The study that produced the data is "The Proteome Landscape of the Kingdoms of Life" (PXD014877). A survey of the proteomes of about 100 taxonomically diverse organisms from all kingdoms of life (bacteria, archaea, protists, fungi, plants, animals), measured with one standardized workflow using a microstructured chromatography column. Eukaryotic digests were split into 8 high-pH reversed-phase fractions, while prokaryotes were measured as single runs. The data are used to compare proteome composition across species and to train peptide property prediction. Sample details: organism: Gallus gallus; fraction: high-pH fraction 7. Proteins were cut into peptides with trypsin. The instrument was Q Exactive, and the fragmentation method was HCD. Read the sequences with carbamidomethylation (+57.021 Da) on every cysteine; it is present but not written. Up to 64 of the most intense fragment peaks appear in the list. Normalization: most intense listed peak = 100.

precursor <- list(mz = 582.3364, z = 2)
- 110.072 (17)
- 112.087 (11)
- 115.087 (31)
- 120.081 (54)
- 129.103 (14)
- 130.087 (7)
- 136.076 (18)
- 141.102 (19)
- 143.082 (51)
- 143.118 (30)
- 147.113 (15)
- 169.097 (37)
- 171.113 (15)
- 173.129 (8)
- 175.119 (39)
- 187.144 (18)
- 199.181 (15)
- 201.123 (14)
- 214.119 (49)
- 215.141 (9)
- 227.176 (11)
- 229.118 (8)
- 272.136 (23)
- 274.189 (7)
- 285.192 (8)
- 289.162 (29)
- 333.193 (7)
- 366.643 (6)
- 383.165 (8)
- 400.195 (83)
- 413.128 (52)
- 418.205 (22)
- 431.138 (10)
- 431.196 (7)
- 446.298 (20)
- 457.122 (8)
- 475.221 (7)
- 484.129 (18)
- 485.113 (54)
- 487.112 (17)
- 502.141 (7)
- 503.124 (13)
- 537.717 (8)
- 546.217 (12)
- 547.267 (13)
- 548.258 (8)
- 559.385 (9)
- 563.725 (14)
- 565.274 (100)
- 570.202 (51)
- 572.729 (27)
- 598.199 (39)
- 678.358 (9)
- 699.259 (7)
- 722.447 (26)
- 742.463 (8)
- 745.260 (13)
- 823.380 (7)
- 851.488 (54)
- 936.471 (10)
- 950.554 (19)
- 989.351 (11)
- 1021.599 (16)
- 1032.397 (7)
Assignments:
y1 +K 147.11
y4 +SLV 446.30
y5 +L 559.39
y6 +Y 722.45
y7 +E 851.49
y8 +V 950.55
y9 +A 1021.60
b2 +AA 143.08
b3 +A 214.12
y1-H2O 129.10
y1-NH3 130.09
a2 115.09
Y immonium 136.08
Best match: AAAVEYLSLVK, 99%
PTMs: none | Intensity explained: 24% | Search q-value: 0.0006 | Precursor neutral mass: 1162.658 Da